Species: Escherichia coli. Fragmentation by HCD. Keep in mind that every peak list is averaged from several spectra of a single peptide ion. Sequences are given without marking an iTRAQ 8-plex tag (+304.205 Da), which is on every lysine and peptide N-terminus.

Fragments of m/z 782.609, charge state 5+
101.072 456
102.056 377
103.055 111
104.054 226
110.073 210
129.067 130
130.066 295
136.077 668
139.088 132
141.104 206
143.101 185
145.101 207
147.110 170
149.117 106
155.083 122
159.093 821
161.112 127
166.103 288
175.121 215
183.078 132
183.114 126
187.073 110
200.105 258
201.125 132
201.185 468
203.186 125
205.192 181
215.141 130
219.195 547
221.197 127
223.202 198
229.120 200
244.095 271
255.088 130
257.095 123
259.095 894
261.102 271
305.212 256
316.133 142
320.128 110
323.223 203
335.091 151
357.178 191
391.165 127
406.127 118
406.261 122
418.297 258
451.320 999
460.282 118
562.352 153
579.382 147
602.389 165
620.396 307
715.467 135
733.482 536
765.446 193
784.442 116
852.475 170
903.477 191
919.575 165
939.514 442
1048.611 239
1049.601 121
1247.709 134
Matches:
1. TLTIWEAQFGDFAN(deam)GAQVVIDQFISSGEQK [90%]
Mods: deamidation on N14
Calculated monoisotopic mass: 3908.0094 Da
Bonds covered: 11 of 29
Protein match: 2-oxoglutarate dehydrogenase E1 component (sucA, P0AFG3)
Position in protein: 678-707
Order not shown by the fragments: L2-T3, A7-Q8, F9-I24, G27-E28
Assignments:
101.072	immonium Q
102.056	immonium E
159.093	immonium W
244.095	int(AN(deam)G)
305.212	tag ion
320.128	int(FGD)
357.178	int(IDQ)
391.165	int(DQF)
406.261	b1
451.320	y1
562.352	y2-17
579.382	y2
602.389	b3-18
620.396	b3
715.467	b4-18
733.482	b4
765.446	y4
852.475	y5
919.575	b5
939.514	y6
1048.611	b6
1049.601	b6 M+1
1247.709	b8